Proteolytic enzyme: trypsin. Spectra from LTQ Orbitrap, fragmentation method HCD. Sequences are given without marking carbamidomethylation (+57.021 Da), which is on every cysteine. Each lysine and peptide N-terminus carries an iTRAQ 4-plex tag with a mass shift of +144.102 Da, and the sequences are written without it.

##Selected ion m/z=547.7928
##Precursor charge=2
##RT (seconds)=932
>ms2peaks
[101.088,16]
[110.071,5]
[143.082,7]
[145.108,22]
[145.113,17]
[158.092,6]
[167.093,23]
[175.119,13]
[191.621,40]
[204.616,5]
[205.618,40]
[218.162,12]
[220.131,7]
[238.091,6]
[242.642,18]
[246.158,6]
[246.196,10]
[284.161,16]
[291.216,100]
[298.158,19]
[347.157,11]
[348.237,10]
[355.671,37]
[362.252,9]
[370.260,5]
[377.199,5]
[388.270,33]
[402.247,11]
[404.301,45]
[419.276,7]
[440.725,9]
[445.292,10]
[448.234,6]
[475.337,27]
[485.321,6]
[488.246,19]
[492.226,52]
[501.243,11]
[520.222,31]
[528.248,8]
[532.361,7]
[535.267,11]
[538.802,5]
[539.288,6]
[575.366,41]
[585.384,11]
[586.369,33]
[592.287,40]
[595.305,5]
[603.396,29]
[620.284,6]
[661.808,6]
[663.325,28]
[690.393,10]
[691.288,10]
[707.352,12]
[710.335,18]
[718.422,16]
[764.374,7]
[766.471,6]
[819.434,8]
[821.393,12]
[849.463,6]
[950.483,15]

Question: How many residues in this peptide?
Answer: 7 residues in total.

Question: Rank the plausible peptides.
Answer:
* MEDGNIK - 0.98

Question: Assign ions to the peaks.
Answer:
y1 291.216
a2 377.199
y2 404.301
a3 492.226
b3 520.222
y4 575.366
y5 690.393
b5 691.288
y6 819.434

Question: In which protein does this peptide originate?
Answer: Integrin alpha-1 (ITGA1, P56199), residues 470 to 476.